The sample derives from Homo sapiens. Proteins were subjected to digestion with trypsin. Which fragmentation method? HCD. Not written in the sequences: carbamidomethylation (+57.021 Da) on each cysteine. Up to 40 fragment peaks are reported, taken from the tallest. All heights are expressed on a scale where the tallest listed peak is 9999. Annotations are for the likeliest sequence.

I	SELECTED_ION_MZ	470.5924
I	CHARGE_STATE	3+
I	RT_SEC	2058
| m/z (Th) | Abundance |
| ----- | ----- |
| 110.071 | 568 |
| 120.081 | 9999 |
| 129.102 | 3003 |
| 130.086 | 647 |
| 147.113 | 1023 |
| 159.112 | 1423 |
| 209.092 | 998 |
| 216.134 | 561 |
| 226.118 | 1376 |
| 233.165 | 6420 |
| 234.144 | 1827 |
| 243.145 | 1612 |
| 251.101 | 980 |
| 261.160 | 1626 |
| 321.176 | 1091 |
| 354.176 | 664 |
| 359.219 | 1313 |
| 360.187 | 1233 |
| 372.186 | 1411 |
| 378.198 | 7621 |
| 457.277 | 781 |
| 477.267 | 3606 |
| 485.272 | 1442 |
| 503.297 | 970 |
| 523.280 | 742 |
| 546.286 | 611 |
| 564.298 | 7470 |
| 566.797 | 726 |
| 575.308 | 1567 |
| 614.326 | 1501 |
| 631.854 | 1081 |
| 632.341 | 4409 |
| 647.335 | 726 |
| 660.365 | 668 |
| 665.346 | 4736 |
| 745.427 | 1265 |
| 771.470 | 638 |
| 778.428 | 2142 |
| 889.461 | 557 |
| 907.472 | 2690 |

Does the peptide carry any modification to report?
Modifications to report: none.

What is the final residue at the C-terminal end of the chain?
Lysine, i.e. K.

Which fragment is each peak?
y1 +K (147.113), y2 +S (234.144), y3 +S (321.176), y4 +G (378.198), y5 +V (477.267), y6 +S (564.298), y7 +T (665.346), y8 +I (778.428), y9 +E (907.472), y11++ +NK (575.308), y12++ +L (631.854), b2 +FL (261.160), b4 +NK (503.297), b5 +E (632.341), b6 +I (745.427), y1-H2O (129.102), y1-NH3 (130.086), y2-H2O (216.134), y4-H2O (360.187), y6-H2O (546.286), y7-H2O (647.335), y9-H2O (889.461), y11-NH3++ (566.797), b5-H2O (614.326), a2 (233.165), internal NK (243.145), internal NKE-H2O (354.176), internal NKE (372.186), internal LNKE (485.272), immonium F (120.081)

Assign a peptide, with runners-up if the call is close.
FLNKEITSVGSSK
Assignment confidence: 0.99

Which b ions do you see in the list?
b2, b4, b5 and b6.

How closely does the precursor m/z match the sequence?
Calc. m/z 470.5927, error -0.6 ppm.

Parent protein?
Translation initiation factor eIF2B subunit delta (EIF2B4, Q9UI10), residues 279 to 291.